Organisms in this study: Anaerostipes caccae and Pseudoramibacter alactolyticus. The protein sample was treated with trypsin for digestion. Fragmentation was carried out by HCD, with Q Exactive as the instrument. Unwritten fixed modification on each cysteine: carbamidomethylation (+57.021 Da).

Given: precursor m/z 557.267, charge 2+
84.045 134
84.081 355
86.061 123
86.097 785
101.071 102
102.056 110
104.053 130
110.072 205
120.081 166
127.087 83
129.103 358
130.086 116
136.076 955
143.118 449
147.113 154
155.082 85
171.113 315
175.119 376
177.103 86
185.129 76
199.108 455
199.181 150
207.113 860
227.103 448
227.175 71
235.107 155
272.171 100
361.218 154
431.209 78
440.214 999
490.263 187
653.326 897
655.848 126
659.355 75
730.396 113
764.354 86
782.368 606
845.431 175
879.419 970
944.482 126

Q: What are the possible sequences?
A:
- AYPEYESVR - almost certain

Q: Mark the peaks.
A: 175.119: y1; 361.218: y3; 490.263: y4; 653.326: y5; 782.368: y6; 879.419: y7; 440.214: y7^2+; 235.107: b2; 764.354: y6-H2O; 431.209: y7-H2O^2+; 207.113: a2; 199.108: internal PE-CO; 227.103: internal PE; 84.045: Imm-E-H2O; 102.056: Imm-E; 136.076: Imm-Y

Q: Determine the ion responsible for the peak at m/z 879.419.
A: Identity of m/z 879.419: y7 - the last 7 residues (PEYESVR), charge 1+.